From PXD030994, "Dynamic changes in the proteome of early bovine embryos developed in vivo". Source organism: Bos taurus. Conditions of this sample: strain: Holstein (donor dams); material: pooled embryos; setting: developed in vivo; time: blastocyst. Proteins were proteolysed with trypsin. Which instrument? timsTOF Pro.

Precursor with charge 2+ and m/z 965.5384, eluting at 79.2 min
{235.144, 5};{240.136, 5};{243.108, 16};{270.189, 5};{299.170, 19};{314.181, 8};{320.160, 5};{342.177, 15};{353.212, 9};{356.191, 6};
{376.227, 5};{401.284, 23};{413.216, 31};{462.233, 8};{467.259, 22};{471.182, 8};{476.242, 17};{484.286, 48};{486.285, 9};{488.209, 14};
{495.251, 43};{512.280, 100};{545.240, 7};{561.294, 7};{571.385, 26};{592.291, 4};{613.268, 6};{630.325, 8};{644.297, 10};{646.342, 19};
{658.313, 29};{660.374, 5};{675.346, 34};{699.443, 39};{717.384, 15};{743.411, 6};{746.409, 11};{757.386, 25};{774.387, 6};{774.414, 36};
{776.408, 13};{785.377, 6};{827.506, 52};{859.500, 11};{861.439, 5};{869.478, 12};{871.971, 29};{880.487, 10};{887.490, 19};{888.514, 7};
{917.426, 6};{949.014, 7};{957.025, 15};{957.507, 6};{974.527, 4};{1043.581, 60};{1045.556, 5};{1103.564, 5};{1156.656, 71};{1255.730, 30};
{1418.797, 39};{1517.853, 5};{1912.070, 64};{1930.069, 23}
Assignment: GIQNVYVLSEQQGLLLR
Confidence: 0.99
Other candidates: -
Monoisotopic mass: 1929.0684 Da
Explained intensity: 73%
Backbone bonds with an ion: 12 of 16
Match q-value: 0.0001
Taxon: Bos taurus
Precursor neutral mass: 1929.062 Da
Order not fixed by the main ion series: G1-I2, G13-L14, L15-R17
Fragment matches: 243.11 (internal-QN), 270.19 (y2-H2O), 299.17 (b3), 342.18 (internal-QNV), 356.19 (internal-IQN), 401.28 (y3), 413.22 (b4), 484.29 (a5), 495.25 (b5-NH3), 512.28 (b5), 571.39 (y5), 658.31 (b6-NH3), 675.35 (b6), 699.44 (y6), 757.39 (b7-NH3), 774.41 (b7), 827.51 (y7), 859.50 (a8), 869.48 (b8-H2O), 871.97 (y15-NH3(2+)), 880.49 (y15(2+)), 887.49 (b8), 957.03 (precursor-NH3(2+)), 957.51 (b9-NH3), 974.53 (b9), 1043.58 (y9), 1103.56 (b10), 1156.66 (y10), 1255.73 (y11), 1418.80 (y12), 1517.85 (y13), 1930.07 (precursor)